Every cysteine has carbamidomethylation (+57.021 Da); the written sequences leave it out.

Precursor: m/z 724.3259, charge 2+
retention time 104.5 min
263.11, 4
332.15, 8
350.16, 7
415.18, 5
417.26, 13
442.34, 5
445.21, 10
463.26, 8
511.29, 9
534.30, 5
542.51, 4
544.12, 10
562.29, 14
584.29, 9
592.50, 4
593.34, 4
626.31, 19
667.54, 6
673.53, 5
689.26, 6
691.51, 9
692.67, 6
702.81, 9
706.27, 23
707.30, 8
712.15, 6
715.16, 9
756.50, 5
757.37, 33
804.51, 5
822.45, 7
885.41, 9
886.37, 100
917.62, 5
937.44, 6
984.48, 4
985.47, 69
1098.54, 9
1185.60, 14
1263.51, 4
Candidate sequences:
- FDSLVEMDYYR[+10.0083] (prob. 99%)
Modified residues: a heavy SILAC label on R11 | Monoisotopic mass: 1446.6365 Da | Precursor mass error: +0.5 ppm | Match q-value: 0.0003 | Protein: Aconitate hydratase A (acnA, P63433) | Residues: 876-886 | Species: Staphylococcus aureus | Measured neutral mass: 1446.637 Da
Peak annotations: 263.11 b2 | 332.15 b3-H2O | 350.16 b3 | 445.21 b4-H2O | 463.26 b4 | 511.29 y3 | 534.30 a5 | 562.29 b5 | 584.29 y9-H2O 2+ | 593.34 y9 2+ | 626.31 y4 | 691.51 b6 | 715.16 p-H2O 2+ | 757.37 y5 | 804.51 b7-H2O | 822.45 b7 | 886.37 y6 | 937.44 b8 | 985.47 y7 | 1098.54 y8 | 1185.60 y9 | 1263.51 b10

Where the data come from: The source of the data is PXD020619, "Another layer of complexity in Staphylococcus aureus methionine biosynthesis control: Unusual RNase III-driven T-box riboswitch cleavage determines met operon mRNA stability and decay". The analysed material came from Staphylococcus aureus subsp. aureus str. Newman. For digestion, trypsin was used. Acquired with CID fragmentation. Fragment masses are of low resolution, good to about 0.5 m/z.